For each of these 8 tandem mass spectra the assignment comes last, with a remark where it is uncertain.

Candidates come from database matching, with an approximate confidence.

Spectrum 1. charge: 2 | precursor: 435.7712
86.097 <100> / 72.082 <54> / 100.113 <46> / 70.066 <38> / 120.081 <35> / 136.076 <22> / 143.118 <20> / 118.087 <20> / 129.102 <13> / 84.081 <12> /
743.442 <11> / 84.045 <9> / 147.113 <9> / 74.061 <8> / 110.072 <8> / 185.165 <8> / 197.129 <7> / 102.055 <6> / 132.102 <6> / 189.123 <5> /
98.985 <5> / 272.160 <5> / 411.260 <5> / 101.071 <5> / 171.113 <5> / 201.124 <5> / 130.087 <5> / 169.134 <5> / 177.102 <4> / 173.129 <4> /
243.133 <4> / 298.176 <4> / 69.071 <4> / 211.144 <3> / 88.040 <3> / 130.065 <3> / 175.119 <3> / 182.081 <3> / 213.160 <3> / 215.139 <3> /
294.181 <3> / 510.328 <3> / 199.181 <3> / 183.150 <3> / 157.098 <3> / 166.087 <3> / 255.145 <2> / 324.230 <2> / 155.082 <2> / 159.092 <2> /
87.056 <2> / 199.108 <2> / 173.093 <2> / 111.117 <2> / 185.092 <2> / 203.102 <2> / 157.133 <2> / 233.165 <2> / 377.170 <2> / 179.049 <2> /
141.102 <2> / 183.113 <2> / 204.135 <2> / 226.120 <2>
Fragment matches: {"immonium P": 70.066, "immonium V": 72.082, "immonium T": 74.061, "immonium L/I": 86.097, "y1": 118.087, "int(AT-H2O)": 155.082, "a2": 157.098, "y2-H2O": 171.113, "int(AT)": 173.093, "int(PI-CO)": 183.150, "b2": 185.092, "int(LV-CO)": 185.165, "y2": 189.123, "int(PI)": 211.144, "int(LV)": 213.160, "y3-H2O": 272.160, "b3": 298.176, "int(PIL)": 324.230, "b4": 411.260, "b5": 510.328}
Proposed peptide: SPILVATAV
Assignment confidence: low

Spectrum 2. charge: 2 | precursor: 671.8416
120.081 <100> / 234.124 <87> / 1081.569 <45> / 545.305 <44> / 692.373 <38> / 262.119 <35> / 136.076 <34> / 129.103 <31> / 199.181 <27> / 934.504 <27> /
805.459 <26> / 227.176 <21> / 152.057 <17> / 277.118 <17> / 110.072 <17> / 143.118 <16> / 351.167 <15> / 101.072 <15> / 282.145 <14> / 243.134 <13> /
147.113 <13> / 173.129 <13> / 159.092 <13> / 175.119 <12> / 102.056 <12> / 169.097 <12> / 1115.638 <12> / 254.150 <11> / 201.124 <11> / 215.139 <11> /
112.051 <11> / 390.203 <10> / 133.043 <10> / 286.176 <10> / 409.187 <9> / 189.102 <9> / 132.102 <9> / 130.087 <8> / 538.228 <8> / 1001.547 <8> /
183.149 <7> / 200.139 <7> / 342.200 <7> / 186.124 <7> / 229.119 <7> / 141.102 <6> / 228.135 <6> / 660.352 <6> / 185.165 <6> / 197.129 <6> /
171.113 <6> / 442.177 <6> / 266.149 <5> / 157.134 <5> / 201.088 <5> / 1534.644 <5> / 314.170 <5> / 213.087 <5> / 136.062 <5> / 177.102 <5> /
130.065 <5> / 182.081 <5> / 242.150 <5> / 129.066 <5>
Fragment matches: {"immonium E": 102.056, "immonium F": 120.081, "y1": 175.119, "int(EL-CO)": 215.139, "a2": 234.124, "int(EL)": 243.134, "b2": 262.119, "int(FE)": 277.118, "int(FEL)": 390.203, "b3": 409.187, "b4": 538.228, "y5": 545.305, "y6": 692.373, "y7": 805.459, "y8": 934.504, "y9": 1081.569}
Proposed peptide: [Carbamidomethyl]-GFFELFPSVSR
Assignment confidence: medium

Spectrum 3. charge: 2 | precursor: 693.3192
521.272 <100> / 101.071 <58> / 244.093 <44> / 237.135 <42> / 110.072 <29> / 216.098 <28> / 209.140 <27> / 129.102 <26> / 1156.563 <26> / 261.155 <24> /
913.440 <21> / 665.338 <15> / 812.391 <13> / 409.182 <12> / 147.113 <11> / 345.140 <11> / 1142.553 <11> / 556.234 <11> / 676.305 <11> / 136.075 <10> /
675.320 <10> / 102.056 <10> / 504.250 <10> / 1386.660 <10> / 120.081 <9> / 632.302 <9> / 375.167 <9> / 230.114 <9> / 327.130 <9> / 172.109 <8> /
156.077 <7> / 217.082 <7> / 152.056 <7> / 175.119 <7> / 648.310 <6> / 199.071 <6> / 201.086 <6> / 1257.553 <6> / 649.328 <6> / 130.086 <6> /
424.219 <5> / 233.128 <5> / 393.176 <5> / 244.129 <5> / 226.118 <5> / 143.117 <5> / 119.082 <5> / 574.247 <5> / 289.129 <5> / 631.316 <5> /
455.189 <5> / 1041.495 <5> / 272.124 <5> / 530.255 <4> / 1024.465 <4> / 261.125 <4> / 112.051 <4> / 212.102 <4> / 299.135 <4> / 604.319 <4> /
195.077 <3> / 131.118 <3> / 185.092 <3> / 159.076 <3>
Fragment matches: {"a1": 101.071, "y1-H2O": 129.102, "y1-NH3": 130.086, "immonium Y": 136.075, "y1": 147.113, "int(DT-H2O)": 199.071, "int(TQ-H2O)": 212.102, "a2": 216.098, "int(DT)": 217.082, "int(QP)": 226.118, "int(TQ)": 230.114, "int(PY-CO)": 233.128, "b2": 244.093, "y2-NH3": 244.129, "int(PY)": 261.125, "y2": 261.155, "b3-H2O": 327.130, "b3": 345.140, "int(PYN)": 375.167, "int(QTY)": 393.176, "y3": 424.219, "b4-H2O": 455.189, "y4-NH3": 504.250, "y4": 521.272, "b5-H2O": 556.234, "b5": 574.247, "y5-NH3": 632.302, "y5": 649.328, "y6": 812.391, "y7": 913.440, "y8-NH3": 1024.465, "y8": 1041.495, "y9": 1142.553}
Proposed peptide: [Carbamidomethyl]-ADTQTYQPYNK
Assignment confidence: medium

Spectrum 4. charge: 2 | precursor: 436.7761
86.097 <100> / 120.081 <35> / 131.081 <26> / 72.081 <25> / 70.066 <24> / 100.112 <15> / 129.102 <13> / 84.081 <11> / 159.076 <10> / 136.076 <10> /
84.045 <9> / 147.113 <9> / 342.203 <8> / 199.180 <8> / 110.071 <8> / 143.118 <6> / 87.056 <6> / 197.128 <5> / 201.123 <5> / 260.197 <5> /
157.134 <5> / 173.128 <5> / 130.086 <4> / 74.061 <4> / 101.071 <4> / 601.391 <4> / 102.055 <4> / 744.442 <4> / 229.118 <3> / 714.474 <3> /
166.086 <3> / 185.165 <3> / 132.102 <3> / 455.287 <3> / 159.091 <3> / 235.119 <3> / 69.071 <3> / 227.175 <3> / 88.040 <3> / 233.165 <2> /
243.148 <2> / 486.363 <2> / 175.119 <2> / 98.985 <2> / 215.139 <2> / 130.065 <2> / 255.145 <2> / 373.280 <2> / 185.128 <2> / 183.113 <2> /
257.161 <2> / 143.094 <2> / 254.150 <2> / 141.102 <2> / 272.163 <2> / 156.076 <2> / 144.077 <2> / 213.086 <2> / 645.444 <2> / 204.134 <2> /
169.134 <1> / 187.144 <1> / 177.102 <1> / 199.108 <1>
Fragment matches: {"immonium K-NH3": 84.081, "immonium L/I": 86.097, "immonium D": 88.040, "y1-H2O": 129.102, "y1-NH3": 130.086, "a2": 131.081, "y1": 147.113, "b2": 159.076, "b3-H2O": 254.150, "y2": 260.197, "b3": 272.163, "int(LDI)": 342.203, "y3": 373.280, "int(LDIL)": 455.287, "y4": 486.363, "y5": 601.391, "y6": 714.474}
Proposed peptide: SALDILIK
Assignment confidence: fairly high
Modified residues: none
Precursor error: -0.3 ppm
Cleavage: one end was not made by the enzyme

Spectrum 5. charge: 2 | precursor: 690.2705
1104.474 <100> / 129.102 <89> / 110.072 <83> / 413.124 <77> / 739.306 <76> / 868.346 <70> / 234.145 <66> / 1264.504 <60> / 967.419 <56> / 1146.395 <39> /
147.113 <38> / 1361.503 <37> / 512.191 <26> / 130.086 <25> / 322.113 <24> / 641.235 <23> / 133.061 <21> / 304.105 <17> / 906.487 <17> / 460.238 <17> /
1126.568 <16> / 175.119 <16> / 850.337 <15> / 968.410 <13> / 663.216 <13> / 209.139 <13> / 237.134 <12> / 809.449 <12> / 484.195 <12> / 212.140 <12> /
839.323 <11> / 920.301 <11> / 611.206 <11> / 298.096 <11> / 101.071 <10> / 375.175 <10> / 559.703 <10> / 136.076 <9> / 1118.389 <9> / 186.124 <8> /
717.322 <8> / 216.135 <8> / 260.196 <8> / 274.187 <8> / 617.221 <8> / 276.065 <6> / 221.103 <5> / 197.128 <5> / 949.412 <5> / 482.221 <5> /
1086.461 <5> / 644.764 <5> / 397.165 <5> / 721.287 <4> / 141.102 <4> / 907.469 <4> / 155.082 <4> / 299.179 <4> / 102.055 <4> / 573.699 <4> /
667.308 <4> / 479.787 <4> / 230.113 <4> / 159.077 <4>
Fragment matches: {"immonium E": 102.055, "immonium H": 110.072, "y1-H2O": 129.102, "y1-NH3": 130.086, "y1": 147.113, "int(HV-CO)": 209.139, "y2-H2O": 216.135, "y2": 234.145, "int(HV)": 237.134, "b2": 276.065, "int(C[Carbamidomethyl]H)": 298.096, "int(C[Carbamidomethyl]HV)": 397.165, "b3": 413.124, "y4": 460.238, "a4": 484.195, "b4": 512.191, "b9++": 573.699, "b10++": 617.221, "b5": 663.216, "y6": 717.322, "y7-H2O": 850.337, "y7": 868.346, "b7": 920.301, "y8-H2O": 949.412, "y8": 967.419, "y9-H2O": 1086.461, "y9": 1104.474, "b9": 1146.395, "y10": 1264.504}
Proposed peptide: DC[Carbamidomethyl]HVEPC[Carbamidomethyl]PESK and a sodium ion in place of a proton (+21.982 Da), position not fixed by the fragments
Assignment confidence: fairly high

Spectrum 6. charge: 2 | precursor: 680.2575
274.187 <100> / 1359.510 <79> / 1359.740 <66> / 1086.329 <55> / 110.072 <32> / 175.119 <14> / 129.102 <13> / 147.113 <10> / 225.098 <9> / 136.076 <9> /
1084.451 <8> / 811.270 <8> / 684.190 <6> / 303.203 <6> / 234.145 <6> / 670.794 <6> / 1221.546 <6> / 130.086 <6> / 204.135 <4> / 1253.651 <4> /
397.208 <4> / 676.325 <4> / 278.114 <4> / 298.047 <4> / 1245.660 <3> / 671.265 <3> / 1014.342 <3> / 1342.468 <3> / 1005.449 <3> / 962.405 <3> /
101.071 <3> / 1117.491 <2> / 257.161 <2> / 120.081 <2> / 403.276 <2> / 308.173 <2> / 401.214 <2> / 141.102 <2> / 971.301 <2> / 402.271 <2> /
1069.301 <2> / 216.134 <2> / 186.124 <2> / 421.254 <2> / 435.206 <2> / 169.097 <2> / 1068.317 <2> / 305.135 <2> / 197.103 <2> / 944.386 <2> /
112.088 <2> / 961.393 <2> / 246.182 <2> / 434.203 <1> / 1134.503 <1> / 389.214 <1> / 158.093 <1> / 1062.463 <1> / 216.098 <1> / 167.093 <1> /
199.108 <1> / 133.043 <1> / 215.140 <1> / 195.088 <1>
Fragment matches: {"immonium R-NH3": 112.088, "a1": 133.043, "y1-NH3": 158.093, "y1": 175.119, "y2-NH3": 257.161, "y2": 274.187, "y3": 389.214, "y6": 676.325, "b6": 684.190, "b9": 971.301, "b10-H2O": 1068.317, "y10": 1084.451, "b10": 1086.329, "precursor": 1359.510}
Proposed peptide: C[Carbamidomethyl]DSSPDSAEDVR plus a sodium ion in place of a proton (+21.982 Da), site not determined
Assignment confidence: very low

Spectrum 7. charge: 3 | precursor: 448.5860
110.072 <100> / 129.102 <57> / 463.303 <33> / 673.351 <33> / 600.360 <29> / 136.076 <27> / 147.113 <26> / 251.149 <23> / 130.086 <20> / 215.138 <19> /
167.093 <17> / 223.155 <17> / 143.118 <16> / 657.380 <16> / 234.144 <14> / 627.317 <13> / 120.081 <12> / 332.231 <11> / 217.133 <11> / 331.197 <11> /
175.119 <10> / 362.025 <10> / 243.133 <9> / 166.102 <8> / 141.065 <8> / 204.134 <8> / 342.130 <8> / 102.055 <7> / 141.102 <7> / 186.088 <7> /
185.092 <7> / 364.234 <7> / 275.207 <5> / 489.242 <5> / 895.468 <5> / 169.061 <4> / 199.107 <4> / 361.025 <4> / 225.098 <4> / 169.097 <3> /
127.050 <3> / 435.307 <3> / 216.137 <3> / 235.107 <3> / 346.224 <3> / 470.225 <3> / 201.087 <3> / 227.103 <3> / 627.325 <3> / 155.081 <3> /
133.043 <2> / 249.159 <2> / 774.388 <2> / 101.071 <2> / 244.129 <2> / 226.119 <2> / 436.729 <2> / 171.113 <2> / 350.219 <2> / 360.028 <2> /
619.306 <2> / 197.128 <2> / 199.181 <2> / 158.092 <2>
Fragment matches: {"immonium E": 102.055, "immonium H": 110.072, "y1-H2O": 129.102, "y1-NH3": 130.086, "int(AP-CO)": 141.102, "y1": 147.113, "int(AP)": 169.097, "int(PE-CO)": 199.107, "a2": 223.155, "int(PE)": 227.103, "b2": 251.149, "y2": 275.207, "b3-H2O": 346.224, "int(LVH)": 350.219, "b3": 364.234, "a4": 435.307, "b4": 463.303, "b5": 600.360, "y5": 673.351}
Proposed peptide: HLLVHAPED[Carbamidomethyl]KK
Assignment confidence: very low
Alternatives: HLLVHAPE[Carbamidomethyl]DKK [very low]; HLLVHAPEDK[Carbamidomethyl]K [very low]

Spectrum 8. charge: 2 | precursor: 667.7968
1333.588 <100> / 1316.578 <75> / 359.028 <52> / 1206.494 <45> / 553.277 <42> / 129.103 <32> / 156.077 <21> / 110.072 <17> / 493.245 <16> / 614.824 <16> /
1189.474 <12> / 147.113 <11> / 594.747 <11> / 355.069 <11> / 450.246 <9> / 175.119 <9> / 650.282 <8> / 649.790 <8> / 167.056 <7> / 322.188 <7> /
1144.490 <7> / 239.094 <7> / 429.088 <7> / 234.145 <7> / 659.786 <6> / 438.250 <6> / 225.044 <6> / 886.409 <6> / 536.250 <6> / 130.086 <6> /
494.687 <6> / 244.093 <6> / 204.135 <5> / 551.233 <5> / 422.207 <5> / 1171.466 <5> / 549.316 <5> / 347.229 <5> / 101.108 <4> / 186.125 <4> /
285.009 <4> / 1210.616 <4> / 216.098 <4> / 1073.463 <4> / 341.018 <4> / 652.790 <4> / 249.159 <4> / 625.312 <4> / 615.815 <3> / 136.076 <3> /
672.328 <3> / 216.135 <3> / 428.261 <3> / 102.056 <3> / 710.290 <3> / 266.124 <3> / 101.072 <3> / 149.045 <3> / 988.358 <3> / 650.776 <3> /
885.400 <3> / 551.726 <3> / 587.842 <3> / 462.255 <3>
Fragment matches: {"a1": 101.108, "y1-H2O": 129.103, "y1-NH3": 130.086, "immonium Y": 136.076, "y1": 147.113, "b2": 186.125, "y2-H2O": 216.135, "y2": 234.145, "y3": 347.229, "b4": 428.261, "y4": 462.255, "b8++": 494.687, "b9++": 551.233, "b10++": 594.747, "y5": 625.312, "b10-NH3": 1171.466, "y10-NH3": 1189.474, "y10": 1206.494}
Proposed peptide: KGNKEDYDLSK and a calcium ion in place of two protons (+37.947 Da), position not fixed by the fragments
Assignment confidence: fairly high

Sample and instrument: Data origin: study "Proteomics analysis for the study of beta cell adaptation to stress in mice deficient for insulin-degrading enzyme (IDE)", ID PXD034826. The sample was taken from Mus musculus. Protease: trypsin. Spectra from timsTOF. These are deconvoluted peaks, so an ion of higher charge, the precursor included, can appear at its 1+ m/z.